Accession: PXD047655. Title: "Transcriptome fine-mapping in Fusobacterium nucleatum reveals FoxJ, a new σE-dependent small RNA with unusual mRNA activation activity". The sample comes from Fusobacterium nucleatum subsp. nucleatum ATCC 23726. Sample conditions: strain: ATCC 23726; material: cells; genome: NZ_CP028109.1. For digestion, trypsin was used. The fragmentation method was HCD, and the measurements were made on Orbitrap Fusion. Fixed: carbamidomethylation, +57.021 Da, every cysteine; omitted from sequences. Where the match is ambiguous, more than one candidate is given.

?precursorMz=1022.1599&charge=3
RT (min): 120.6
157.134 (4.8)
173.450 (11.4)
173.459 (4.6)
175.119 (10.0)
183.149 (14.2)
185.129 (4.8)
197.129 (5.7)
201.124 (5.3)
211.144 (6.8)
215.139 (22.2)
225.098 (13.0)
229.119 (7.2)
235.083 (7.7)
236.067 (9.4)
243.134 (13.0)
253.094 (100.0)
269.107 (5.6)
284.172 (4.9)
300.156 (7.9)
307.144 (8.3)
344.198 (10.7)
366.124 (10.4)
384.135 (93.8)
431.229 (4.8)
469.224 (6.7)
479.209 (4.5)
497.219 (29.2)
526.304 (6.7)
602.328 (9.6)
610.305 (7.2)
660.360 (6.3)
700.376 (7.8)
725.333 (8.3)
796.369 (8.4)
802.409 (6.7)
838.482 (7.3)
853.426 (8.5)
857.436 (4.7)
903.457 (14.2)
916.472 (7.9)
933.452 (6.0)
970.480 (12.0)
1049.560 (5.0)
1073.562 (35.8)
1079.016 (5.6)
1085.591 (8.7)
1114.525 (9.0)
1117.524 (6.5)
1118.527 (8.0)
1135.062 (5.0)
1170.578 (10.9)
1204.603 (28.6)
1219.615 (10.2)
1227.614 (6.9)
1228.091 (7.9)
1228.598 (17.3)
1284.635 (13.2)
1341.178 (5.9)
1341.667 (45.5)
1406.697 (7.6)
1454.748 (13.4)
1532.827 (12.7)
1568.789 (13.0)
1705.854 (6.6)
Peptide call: DHMILDALTDAYHNIHMGITAENIAER, probability 99%
PTMs: none
Precursor error: +1.2 ppm
Explained intensity: 75%
Cleavages seen: 17 of 26
From protein: Acetyl-CoA C-acetyltransferase (atoB, D5RE94)
Taxon: Fusobacterium nucleatum
Precursor neutral mass: 3063.458 Da
Order not fixed by the main ion series: D1-H2, L8-D10, A11-Y12, G18-I19, A21-E22, N23-E26
Marked peaks: 175.119 is y1 | 602.328 is y5 | 802.409 is y7 | 903.457 is y8 | 1073.562 is y10 | 1204.603 is y11 | 1341.667 is y12 | 1454.748 is y13 | 1568.789 is y14 | 1705.854 is y15 | 853.426 is y15^2 | 970.480 is y17^2 | 1135.062 is y20^2 | 1170.578 is y21^2 | 1228.091 is y22^2 | 1284.635 is y23^2 | 1341.178 is y24^2 | 1406.697 is y25^2 | 253.094 is b2 | 384.135 is b3 | 497.219 is b4 | 610.305 is b5 | 725.333 is b6 | 796.369 is b7 | 235.083 is b2-H2O | 366.124 is b3-H2O | 479.209 is b4-H2O | 225.098 is a2 | 469.224 is a4 | 157.134 is int AL-CO | 185.129 is int AL | 197.129 is int LT-H2O | 201.124 is int LD-CO | 215.139 is int LT | 229.119 is int LD | 269.107 is int HM | 300.156 is int LDA | 1228.598 is y22^2 13C